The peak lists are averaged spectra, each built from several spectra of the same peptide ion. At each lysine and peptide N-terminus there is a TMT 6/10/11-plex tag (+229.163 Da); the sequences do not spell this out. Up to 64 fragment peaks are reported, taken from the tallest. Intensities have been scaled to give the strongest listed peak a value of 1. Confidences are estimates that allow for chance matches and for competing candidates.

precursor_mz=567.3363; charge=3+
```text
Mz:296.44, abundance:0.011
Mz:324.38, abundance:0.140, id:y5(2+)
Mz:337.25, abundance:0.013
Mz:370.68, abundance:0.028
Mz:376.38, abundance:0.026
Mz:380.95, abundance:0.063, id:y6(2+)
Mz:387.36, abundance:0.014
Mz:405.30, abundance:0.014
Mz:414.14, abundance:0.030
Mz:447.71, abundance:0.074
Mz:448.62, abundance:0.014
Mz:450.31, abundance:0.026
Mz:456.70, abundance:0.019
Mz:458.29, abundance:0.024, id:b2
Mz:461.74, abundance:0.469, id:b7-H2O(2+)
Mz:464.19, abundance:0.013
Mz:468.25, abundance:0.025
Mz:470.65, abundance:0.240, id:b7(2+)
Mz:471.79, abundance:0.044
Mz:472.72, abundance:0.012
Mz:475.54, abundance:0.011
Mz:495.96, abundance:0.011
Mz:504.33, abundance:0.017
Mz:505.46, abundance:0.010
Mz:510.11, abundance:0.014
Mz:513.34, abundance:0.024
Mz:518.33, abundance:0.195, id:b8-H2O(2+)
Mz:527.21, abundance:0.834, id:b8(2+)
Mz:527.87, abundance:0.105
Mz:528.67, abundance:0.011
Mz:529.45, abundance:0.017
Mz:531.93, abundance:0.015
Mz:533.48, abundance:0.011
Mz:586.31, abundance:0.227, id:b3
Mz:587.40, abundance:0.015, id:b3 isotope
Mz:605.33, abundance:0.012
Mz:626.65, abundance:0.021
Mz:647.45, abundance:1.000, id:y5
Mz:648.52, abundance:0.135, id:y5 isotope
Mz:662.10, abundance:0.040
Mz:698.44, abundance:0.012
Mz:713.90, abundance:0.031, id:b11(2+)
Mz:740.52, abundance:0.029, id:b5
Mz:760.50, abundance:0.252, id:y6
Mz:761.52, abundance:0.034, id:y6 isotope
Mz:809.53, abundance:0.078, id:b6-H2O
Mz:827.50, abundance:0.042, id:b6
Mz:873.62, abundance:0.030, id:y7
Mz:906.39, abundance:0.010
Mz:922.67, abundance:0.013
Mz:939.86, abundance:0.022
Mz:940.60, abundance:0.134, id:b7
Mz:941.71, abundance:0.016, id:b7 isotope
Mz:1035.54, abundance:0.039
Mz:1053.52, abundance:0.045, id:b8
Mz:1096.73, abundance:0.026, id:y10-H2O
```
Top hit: DIQPGSIIPYLVR
Estimated confidence: 0.99
Explained intensity: 84%

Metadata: Origin (species): Zea mays. Fragmentation method: CID. The fragment scans are low resolution (about ±0.5 m/z).